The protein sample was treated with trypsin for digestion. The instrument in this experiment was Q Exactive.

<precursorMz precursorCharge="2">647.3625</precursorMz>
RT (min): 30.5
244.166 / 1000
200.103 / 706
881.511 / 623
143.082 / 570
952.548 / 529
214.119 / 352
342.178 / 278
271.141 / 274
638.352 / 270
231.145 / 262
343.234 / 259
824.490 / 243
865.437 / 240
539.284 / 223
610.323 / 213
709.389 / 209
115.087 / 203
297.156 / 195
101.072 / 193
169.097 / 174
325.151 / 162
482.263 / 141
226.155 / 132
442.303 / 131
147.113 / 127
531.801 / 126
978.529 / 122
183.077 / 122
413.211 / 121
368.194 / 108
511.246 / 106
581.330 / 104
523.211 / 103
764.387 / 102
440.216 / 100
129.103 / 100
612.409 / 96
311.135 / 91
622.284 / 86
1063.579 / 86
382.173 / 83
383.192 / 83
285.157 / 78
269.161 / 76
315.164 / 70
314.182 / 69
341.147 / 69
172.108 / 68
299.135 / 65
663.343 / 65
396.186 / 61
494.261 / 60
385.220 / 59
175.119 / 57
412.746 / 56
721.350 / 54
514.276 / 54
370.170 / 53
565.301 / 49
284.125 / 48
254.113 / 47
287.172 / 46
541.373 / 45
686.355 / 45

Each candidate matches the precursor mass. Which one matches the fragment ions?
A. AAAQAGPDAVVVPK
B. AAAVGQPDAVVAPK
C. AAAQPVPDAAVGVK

AAAQAGPDAVVVPK, listed as A. Matched b and y ion counts: 14 for A, 4 for B and 5 for C.

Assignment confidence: 0.99
Peak identities: 101.072 Q immonium; 115.087 a2; 129.103 y1-H2O; 143.082 b2; 147.113 y1; 172.108 int(AQ-CO); 200.103 int(AQ); 214.119 b3; 226.155 y2-H2O; 244.166 y2; 271.141 int(AAQ); 284.125 int(PDA); 314.182 a4; 325.151 b4-NH3; 341.147 int(AGPD); 342.178 b4; 343.234 y3; 383.192 int(PDAV); 385.220 a5; 396.186 b5-NH3; 412.746 y8++; 413.211 b5; 442.303 y4; 482.263 int(PDAVV); 531.801 y11-H2O++; 541.373 y5; 581.330 int(PDAVVV); 612.409 y6; 638.352 p-H2O++; 824.490 y8; 881.511 y9; 952.548 y10; 1063.579 y11-NH3
Apparently also in the isolation window: GGSIITTSSGSGLR, charge 2, m/z 646.84; its peaks: 175.119 y1; 315.164 b4; 663.343 y7; 764.387 y8; 865.437 y9; 978.529 y10